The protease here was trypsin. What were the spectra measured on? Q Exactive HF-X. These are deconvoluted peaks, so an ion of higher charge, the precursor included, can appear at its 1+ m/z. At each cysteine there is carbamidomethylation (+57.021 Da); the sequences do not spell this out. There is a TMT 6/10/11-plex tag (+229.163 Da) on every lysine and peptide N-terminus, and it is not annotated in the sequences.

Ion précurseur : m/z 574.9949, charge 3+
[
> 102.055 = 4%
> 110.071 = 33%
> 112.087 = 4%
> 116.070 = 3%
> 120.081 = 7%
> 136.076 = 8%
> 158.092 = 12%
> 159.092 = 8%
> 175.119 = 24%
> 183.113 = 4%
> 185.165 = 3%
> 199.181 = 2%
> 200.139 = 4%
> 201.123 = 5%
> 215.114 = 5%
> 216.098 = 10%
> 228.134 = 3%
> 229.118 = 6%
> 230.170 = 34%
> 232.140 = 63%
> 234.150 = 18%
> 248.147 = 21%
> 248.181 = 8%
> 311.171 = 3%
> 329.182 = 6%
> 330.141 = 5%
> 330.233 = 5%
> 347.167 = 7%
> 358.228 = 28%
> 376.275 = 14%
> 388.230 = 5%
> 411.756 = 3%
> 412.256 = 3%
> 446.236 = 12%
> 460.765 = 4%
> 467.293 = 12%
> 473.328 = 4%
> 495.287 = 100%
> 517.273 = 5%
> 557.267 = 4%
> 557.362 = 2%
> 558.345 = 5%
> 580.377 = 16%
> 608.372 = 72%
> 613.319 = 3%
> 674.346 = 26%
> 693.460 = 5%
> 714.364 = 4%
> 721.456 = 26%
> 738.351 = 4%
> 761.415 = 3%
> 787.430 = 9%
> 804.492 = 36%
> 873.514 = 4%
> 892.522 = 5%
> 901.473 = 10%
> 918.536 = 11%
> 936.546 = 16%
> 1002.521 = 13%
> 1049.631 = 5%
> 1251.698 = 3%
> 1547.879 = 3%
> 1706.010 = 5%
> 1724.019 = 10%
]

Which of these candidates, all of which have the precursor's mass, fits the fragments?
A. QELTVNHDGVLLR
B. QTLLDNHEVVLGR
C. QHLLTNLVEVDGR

C, which is QHLLTNLVEVDGR. Compare the matched b and y ions: 2 for A, 3 for B and 16 for C.

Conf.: 0.99
Fragment annotation:
ion	m/z
b2	495.287
b3	608.372
y2	232.140
b5-18	804.492
cleaved tag	230.170
imm. H	110.071
b1	358.228
b4	721.456
y6	674.346
y1	175.119
b2^2	248.147
b6	936.546
a3	580.377
y9	1002.521
y4	446.236
a2	467.293
y1-17	158.092
b6-18	918.536
y8	901.473
int(TN)	216.098
y7	787.430
y3	347.167
int(LTN)	329.182
int(VE)	229.118
int(VE-28)	201.123
y3-17	330.141
b7	1049.631
a1	330.233
a4	693.460
y2-17	215.114
y5-18	557.267
int(NL-28)	200.139
imm. R-17	112.087
imm. E	102.055
int(LTN-18)	311.171
int(NL)	228.134
b5^2	411.756